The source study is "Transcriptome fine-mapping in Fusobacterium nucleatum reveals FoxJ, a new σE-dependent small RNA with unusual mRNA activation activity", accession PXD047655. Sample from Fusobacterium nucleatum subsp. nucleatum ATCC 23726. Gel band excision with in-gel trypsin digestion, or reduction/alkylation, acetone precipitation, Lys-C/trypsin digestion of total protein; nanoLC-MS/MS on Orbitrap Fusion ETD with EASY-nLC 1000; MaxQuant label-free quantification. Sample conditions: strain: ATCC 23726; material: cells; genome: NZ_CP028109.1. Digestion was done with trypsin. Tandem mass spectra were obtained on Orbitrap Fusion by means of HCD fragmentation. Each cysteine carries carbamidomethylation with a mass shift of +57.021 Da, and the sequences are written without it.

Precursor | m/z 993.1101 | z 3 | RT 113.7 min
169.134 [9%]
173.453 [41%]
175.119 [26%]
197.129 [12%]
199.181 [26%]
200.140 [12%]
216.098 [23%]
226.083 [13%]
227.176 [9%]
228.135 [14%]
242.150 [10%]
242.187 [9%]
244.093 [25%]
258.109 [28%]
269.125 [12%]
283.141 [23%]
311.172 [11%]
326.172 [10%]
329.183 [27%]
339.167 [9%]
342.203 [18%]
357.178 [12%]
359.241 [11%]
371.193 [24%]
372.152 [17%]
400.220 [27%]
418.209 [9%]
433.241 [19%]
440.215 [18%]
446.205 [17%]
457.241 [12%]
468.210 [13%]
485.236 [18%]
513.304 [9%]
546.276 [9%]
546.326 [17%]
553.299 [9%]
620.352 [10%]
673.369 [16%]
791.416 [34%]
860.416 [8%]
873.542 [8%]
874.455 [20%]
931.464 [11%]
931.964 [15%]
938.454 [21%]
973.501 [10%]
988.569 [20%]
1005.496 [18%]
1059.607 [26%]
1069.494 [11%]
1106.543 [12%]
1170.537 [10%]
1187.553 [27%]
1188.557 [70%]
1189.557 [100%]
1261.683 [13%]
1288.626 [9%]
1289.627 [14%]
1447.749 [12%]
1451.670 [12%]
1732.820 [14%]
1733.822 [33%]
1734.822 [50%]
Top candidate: GGDGSENSLSSGMAVLEDTTMM(ox)GNNFAIR
Estimated probability: 90%
Molecular formula: C119H193N35O48S3
Calculated monoisotopic mass: 2976.2899 Da
Intensity explained: 14%
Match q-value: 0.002
Protein match: Autotransporter beta-domain protein (HMPREF0397_1283, D5RDJ8)
Residues: 604-632
Protein's organism: Fusobacterium nucleatum
Precursor neutral mass: 2976.308 Da
Fragment assignments:
169.134 [9%] ?
173.453 [41%] ?
175.119 [26%] y1+
197.129 [12%] ?
199.181 [26%] ?
200.140 [12%] ?
216.098 [23%] ?
226.083 [13%] ?
227.176 [9%] ?
228.135 [14%] ?
242.150 [10%] ?
242.187 [9%] ?
244.093 [25%] ?
258.109 [28%] ?
269.125 [12%] ?
283.141 [23%] ?
311.172 [11%] ?
326.172 [10%] ?
329.183 [27%] ?
339.167 [9%] ?
342.203 [18%] ?
357.178 [12%] ?
359.241 [11%] y3+
371.193 [24%] ?
372.152 [17%] ?
400.220 [27%] ?
418.209 [9%] ?
433.241 [19%] ?
440.215 [18%] ?
446.205 [17%] ?
457.241 [12%] ?
468.210 [13%] ?
485.236 [18%] ?
513.304 [9%] ?
546.276 [9%] ?
546.326 [17%] ?
553.299 [9%] ?
620.352 [10%] y5+
673.369 [16%] ?
791.416 [34%] y7+
860.416 [8%] ?
873.542 [8%] ?
874.455 [20%] y8-CH4SO+
931.464 [11%] ?
931.964 [15%] ?
938.454 [21%] y8+
973.501 [10%] ?
988.569 [20%] ?
1005.496 [18%] y9-CH4SO+
1059.607 [26%] ?
1069.494 [11%] y9+
1106.543 [12%] y10-CH4SO+
1170.537 [10%] y10+
1187.553 [27%] ?
1188.557 [70%] ?
1189.557 [100%] ?
1261.683 [13%] ?
1288.626 [9%] ?
1289.627 [14%] ?
1447.749 [12%] ?
1451.670 [12%] ?
1732.820 [14%] ?
1733.822 [33%] ?
1734.822 [50%] ?